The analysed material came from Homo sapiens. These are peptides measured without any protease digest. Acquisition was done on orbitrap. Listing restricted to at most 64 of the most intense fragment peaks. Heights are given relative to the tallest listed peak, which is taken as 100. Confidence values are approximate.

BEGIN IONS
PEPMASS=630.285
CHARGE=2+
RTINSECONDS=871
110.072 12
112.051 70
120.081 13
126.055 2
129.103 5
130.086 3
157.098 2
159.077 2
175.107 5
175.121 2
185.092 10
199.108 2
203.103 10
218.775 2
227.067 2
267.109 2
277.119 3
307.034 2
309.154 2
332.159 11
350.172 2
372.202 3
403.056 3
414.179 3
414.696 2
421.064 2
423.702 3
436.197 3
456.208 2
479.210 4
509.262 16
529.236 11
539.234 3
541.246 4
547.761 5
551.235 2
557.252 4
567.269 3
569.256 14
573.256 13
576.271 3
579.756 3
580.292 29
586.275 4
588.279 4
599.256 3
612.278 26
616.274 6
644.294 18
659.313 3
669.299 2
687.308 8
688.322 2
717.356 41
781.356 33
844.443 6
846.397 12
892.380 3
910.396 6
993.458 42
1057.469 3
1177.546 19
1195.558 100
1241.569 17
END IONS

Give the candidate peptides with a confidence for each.
* TTFEHAHNM[+15.9949]R: confident

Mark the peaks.
175.121 y1, 436.197 y3, 573.256 y4, 644.294 y5, 781.356 y6, 910.396 y7, 1057.469 y8, 529.236 y8^2, 579.756 y9^2, 203.103 b2, 350.172 b3, 479.210 b4, 616.274 b5, 687.308 b6, 372.202 y3-CH4SO, 509.262 y4-CH4SO, 580.292 y5-CH4SO, 717.356 y6-CH4SO, 846.397 y7-CH4SO, 892.380 y7-H2O, 547.761 y9-CH4SO^2, 185.092 b2-H2O, 332.159 b3-H2O, 669.299 b6-H2O, 175.107 a2, 588.279 a5, 659.313 a6, 414.179 internal-FEH, 110.072 imm H, 120.081 imm F